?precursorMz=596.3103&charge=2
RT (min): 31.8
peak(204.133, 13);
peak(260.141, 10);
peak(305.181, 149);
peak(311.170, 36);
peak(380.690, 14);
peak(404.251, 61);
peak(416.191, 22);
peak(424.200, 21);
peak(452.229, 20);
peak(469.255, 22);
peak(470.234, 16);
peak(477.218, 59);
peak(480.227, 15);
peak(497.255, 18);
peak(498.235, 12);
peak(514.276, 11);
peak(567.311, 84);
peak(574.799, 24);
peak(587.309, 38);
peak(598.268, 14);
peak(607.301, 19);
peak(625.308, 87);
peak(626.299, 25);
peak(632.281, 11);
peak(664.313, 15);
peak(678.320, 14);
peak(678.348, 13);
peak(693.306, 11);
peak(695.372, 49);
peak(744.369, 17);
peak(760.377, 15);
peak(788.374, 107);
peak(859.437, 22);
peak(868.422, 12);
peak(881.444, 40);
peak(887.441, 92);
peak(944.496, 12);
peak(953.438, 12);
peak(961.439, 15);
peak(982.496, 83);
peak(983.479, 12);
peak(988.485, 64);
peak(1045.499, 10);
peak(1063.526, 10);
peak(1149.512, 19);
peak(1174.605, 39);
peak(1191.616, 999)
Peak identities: none
Putative IDs: none found
Neutral mass: 1190.606 Da

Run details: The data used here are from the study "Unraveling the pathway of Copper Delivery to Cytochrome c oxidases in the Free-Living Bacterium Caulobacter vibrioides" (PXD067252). Derived from Caulobacter vibrioides NA1000. Sample conditions: strain: NA1000; material: whole cells. The enzyme used for digestion was trypsin. Instrument: timsTOF Pro.